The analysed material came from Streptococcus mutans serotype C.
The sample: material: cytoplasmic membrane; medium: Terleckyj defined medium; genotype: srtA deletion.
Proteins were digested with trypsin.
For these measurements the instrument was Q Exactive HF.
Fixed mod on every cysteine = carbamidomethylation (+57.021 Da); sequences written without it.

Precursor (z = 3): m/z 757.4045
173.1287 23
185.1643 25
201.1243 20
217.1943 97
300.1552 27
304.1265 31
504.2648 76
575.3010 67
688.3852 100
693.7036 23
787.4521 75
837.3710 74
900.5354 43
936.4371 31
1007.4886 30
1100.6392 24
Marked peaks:
504.2648,y4
575.3010,y5
688.3852,y6
787.4521,y7
900.5354,y8
1100.6392,y10
837.3710,b8
936.4371,b9
1007.4886,b10
173.1287,SI-CO internal
201.1243,SI internal
300.1552,IAD internal
Peptide matches:
#1 YGGFDSPIVAYSILVIADIEK (confidence 90%)
Mods: none
Elemental formula: C107H164N22O32
Calculated mass: 2269.1882 Da
Matched intensity: 77%
Backbone bonds with an ion: 9 of 20
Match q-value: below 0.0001
Protein match: CRISPR-associated endonuclease Cas9 (cas9, Q8DTE3)
Species: Streptococcus mutans
Measured neutral mass: 2269.192 Da
Order taken from the database: Y1-I8, S12-I13, D18-K21